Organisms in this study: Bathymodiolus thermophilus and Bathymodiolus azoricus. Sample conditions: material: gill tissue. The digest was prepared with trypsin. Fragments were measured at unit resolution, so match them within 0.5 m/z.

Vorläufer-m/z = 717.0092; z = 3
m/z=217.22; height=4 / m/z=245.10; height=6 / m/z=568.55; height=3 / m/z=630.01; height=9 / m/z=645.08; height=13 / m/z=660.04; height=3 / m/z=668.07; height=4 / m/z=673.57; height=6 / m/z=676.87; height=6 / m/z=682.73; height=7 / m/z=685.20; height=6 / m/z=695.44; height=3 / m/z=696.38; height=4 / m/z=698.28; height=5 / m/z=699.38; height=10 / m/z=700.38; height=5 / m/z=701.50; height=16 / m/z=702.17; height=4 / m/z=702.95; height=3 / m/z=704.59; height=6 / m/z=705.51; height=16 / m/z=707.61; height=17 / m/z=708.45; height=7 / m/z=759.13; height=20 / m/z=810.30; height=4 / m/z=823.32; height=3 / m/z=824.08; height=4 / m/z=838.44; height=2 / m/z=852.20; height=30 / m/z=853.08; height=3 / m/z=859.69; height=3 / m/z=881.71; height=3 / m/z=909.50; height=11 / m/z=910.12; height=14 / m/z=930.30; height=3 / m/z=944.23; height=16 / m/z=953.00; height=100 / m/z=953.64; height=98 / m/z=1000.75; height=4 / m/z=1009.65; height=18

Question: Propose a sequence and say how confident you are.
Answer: MLSDGEDLPEEFSRPEVAK (near certain, 99%)

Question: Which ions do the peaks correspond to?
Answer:
699.38,y6
645.08,y11²⁺
701.50,y12²⁺ +L
759.13,y13²⁺ +D
823.32,y14²⁺ +E
909.50,y16²⁺ +DG
953.00,y17²⁺ +S
1009.65,y18²⁺ +L
245.10,b2 +ML
944.23,y17-H2O²⁺
217.22,a2
630.01,y17-H2O³⁺ or y17-NH3³⁺
852.20,y15²⁺ or b15²⁺
700.38,y6 M+1